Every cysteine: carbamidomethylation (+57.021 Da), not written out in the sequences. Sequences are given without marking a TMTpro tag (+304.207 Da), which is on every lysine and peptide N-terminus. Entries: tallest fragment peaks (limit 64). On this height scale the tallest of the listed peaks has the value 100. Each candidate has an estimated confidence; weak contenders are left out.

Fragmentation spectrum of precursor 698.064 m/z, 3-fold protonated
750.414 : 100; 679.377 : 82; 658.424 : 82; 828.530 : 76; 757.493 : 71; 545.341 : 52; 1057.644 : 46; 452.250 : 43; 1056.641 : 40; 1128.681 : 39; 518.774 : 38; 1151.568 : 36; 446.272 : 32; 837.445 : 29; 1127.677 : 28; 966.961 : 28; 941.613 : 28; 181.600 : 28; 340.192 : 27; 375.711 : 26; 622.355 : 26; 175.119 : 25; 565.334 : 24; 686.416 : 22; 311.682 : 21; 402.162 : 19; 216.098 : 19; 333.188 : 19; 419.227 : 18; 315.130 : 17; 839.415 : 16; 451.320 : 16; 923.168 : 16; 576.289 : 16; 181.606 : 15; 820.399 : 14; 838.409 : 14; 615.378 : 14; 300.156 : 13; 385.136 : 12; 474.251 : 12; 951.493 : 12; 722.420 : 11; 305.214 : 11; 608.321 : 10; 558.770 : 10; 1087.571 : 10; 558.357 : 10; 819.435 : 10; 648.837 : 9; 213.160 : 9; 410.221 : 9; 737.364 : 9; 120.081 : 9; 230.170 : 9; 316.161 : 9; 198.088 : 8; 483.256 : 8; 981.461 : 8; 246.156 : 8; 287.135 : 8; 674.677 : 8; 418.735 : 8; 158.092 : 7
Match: M[Oxidation]IGGASQADLAVLVISAR, 99%
Chemical formula: C84[13C]7H159N23[15N]2O28S | Monoisotopic mass: 2091.1683 Da | Share of listed intensity explained: 72% | Backbone bonds with an ion: 17 of 17 | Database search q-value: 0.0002 | Peptide ends: one end was not made by the enzyme
Labelled peaks: y_1-NH3 = 158.092, y_1 = 175.119, int. SQ-H2O = 198.088, int. VL = 213.160, int. SQ = 216.098, y_2 = 246.156, int. ASQ = 287.135, int. ADL = 300.156, cleaved tag = 305.214, int. QAD = 315.130, y_3-NH3 = 316.161, y_3 = 333.188, int. SQAD = 402.162, y_4 = 446.272, b_1 = 452.250, y_5 = 545.341, b_3-CH4SO = 558.357, b_2 = 565.334, b_4-CH4SO = 615.378, b_3 = 622.355, y_6 = 658.424, b_4 = 679.377, b_5-CH4SO = 686.416, a_5 = 722.420, b_5 = 750.414, y_7 = 757.493, b_6-H2O = 819.435, y_8 = 828.530, b_6 = 837.445, y_9 = 941.613, y_10 = 1056.641, y_10 iso1 = 1057.644, b_9-CH4SO = 1087.571, y_11 = 1127.677, y_11 iso1 = 1128.681, b_9 = 1151.568

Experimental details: Sample origin: Mus musculus. The sample: multiplex: pooled TMTpro-16plex channels of mixed experimental conditions. Proteins were subjected to digestion with trypsin. Which instrument and fragmentation? Orbitrap Eclipse and HCD.